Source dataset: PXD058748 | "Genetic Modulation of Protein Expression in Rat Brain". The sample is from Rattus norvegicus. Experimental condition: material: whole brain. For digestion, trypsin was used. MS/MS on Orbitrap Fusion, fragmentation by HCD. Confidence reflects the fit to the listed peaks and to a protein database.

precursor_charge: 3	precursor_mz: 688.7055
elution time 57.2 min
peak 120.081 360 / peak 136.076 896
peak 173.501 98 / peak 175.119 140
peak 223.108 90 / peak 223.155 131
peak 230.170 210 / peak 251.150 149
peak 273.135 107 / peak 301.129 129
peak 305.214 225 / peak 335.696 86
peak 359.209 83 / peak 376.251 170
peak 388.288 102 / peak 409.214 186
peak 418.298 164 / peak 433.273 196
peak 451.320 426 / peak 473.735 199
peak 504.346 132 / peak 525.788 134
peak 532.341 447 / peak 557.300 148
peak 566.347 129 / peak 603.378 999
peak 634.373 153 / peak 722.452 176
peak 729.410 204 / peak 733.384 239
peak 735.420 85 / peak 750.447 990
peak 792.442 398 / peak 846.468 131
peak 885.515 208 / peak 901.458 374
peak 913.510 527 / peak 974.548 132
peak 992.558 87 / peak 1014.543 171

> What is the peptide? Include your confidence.
(+304.21)-AGVAFYHLGDYDK(+304.21)
Confidence: near certain, 99%
Alternative assignments: -

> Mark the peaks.
603.378 = b4+, 750.447 = b5+, 136.076 = immonium Y, 913.510 = b6+, 532.341 = b3+, 451.320 = y1+, 901.458 = y5+, 120.081 = immonium F, 305.214 = whole tag, 885.515 = a6+, 729.410 = y3+, 433.273 = b2+, 722.452 = a5+, 1014.543 = y6+, 376.251 = b1+, 251.150 = internal-HL, 525.788 = b7++, 504.346 = a3+, 223.155 = internal-HL-CO, 566.347 = y2+, 301.129 = internal-YH, 273.135 = internal-YH-CO

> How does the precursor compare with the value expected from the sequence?
Referenced to the computed m/z of 688.7064, the error is -1.3 ppm.